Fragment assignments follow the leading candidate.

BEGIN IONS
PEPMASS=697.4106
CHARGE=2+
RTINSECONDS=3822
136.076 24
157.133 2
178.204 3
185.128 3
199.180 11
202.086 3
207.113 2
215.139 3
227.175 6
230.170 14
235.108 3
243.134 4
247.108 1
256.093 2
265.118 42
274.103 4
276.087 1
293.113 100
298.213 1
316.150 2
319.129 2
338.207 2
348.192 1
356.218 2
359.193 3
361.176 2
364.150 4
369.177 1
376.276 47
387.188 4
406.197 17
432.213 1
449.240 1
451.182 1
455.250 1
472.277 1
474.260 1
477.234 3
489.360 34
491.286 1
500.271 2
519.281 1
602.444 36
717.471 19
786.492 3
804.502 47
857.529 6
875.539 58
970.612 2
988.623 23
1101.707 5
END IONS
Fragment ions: 376.276 = y1 +K[TMT6plex], 489.360 = y2 +L, 602.444 = y3 +L, 717.471 = y4 +D, 804.502 = y5 +S, 875.539 = y6 +A, 988.623 = y7 +I, 1101.707 = y8 +I, 293.113 = b2 +YE, 406.197 = b3 +I, 519.281 = b4 +I, 786.492 = y5-H2O, 857.529 = y6-H2O, 970.612 = y7-H2O, 265.118 = a2, 491.286 = a4, 157.133 = int. IA-CO, 185.128 = int. IA, 199.180 = int. II-CO, 215.139 = int. EI-CO, 227.175 = int. II, 243.134 = int. EI, 256.093 = int. ASD-H2O, 274.103 = int. ASD, 298.213 = int. IIA, 316.150 = int. SDL, 338.207 = int. EII-H2O, 356.218 = int. EII, 387.188 = int. IASD, 136.076 = imm. Y, 230.170 = tag ion
Putative peptide: YEIIASDLLK[TMT6plex]
How sure: 99%
Molecular formula: C62[13C]4H109N12[15N]O19
Calculated mass: 1392.8067 Da
Mass error: -0.1 ppm
Share of listed intensity explained: 93%
Bond coverage: 8 of 9
Neutral mass: 1392.807 Da

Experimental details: The sample under study is from Mus musculus. Conditions of this sample: run type: fraction series; material: liver; genotype: Hlcs floxed; time: 24 h fasted; tmt mix: eGFP-injected control and iCre-injected Hlcs liver knockout; fraction: 14. The digesting enzyme was trypsin. Instrument: Orbitrap Fusion Lumos (fragmentation by HCD).